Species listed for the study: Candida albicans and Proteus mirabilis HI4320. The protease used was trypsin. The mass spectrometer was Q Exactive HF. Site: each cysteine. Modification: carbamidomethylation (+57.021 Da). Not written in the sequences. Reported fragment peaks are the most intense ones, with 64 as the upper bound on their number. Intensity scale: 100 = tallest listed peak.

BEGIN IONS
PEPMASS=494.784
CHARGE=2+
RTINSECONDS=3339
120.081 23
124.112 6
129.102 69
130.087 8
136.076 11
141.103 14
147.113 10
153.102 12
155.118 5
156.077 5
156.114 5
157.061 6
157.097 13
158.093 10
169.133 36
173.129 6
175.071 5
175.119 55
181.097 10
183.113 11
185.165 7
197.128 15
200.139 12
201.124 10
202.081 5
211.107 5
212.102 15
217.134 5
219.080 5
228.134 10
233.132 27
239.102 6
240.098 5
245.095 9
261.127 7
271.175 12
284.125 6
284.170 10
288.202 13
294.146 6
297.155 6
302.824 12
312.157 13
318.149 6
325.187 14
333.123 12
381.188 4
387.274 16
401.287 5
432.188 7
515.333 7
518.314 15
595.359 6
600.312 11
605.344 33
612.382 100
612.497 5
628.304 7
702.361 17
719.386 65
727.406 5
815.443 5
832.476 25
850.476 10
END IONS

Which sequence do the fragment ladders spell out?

In neutral form, the 2+ precursor at m/z 494.784 has a mass of 987.553 Da.

y series, C-terminal end first, starting from the mass of water plus a proton (19.018):
y1 175.119: +156.101 = R
y2 288.202: +113.083 = L/I
y3 387.274: +99.072 = V
y4 518.314: +131.040 = M
y5 605.344: +87.030 = S
y6 719.386: +114.042 = N
y7 832.476: +113.090 = L/I
Step from the final y ion to the whole peptide (MH+): 156.08 = a gap consistent with R, or G + V

What the steps support is [156.08 Da]LNSMVLR; they leave the rest open. Mass does not tell L from I, so L stands for either.

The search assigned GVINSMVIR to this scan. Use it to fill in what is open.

- GV: calculated 156.090, observed 156.08
Its calculated mass is 987.554 Da, and the precursor gives 987.553.

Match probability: 99%
Marked peaks: 129.102 a2, 157.097 b2, 158.093 y1-NH3, 175.119 y1, 271.175 y2-NH3, 288.202 y2, 318.149 int(SMV), 333.123 int(NSM), 387.274 y3, 432.188 int(NSMV), 518.314 y4, 605.344 y5, 702.361 y6-NH3, 719.386 y6, 815.443 y7-NH3, 832.476 y7
Likely interfering peptide: M[+15.9949]LDPNLLR [z=2] - 261.127 b2, 401.287 y3, 515.333 y4, 612.382 y5, 727.406 y6